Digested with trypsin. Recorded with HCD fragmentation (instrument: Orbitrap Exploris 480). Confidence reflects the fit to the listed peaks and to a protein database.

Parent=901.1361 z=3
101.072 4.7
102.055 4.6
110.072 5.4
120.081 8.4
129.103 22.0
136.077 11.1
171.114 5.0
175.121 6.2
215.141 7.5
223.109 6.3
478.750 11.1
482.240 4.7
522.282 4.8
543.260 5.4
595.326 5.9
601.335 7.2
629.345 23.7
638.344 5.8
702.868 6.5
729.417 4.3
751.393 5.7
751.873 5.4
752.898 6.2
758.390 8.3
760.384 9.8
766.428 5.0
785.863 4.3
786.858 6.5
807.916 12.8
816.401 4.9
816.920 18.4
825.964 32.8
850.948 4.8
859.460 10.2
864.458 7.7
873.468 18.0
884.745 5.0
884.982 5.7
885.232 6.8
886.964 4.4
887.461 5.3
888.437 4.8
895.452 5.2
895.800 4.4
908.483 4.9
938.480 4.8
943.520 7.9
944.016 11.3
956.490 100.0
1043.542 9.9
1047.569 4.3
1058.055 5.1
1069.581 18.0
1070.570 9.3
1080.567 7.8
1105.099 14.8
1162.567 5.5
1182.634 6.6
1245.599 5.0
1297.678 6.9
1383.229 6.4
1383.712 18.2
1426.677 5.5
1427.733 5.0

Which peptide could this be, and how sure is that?
- EIYHSKEFKLEDILPTYLSYGR 0.99

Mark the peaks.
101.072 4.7 n/a
102.055 4.6 a1
110.072 5.4 immonium H
120.081 8.4 immonium F
129.103 22.0 n/a
136.077 11.1 immonium Y
171.114 5.0 n/a
175.121 6.2 y1
215.141 7.5 a2
223.109 6.3 n/a
478.750 11.1 y8^2
482.240 4.7 y4
522.282 4.8 n/a
543.260 5.4 b4
595.326 5.9 y5
601.335 7.2 n/a
629.345 23.7 b10-H2O^2
638.344 5.8 b10^2
702.868 6.5 b11^2
729.417 4.3 n/a
751.393 5.7 n/a
751.873 5.4 b12-NH3^2
752.898 6.2 n/a
758.390 8.3 b6
760.384 9.8 b12^2
766.428 5.0 n/a
785.863 4.3 n/a
786.858 6.5 n/a
807.916 12.8 b13-H2O^2
816.401 4.9 n/a
816.920 18.4 b13^2
825.964 32.8 n/a
850.948 4.8 n/a
859.460 10.2 n/a
864.458 7.7 b14-H2O^2
873.468 18.0 b14^2
884.745 5.0 n/a
884.982 5.7 n/a
885.232 6.8 n/a
886.964 4.4 n/a
887.461 5.3 n/a
888.437 4.8 n/a
895.452 5.2 parent-NH3^3
895.800 4.4 n/a
908.483 4.9 n/a
938.480 4.8 y8-H2O
943.520 7.9 n/a
944.016 11.3 n/a
956.490 100.0 y8
1043.542 9.9 n/a
1047.569 4.3 n/a
1058.055 5.1 n/a
1069.581 18.0 y9
1070.570 9.3 n/a
1080.567 7.8 n/a
1105.099 14.8 n/a
1162.567 5.5 n/a
1182.634 6.6 n/a
1245.599 5.0 n/a
1297.678 6.9 y11
1383.229 6.4 n/a
1383.712 18.2 n/a
1426.677 5.5 n/a
1427.733 5.0 n/a

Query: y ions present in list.
y1, y4, y5, y8, y9 and y11.

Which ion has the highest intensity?
The ion y8 gives the peak at m/z 956.490; it corresponds to the last 8 residues (PTYLSYGR), charge 1+.

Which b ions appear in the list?
b4, b6, b10, b11, b12, b13 and b14.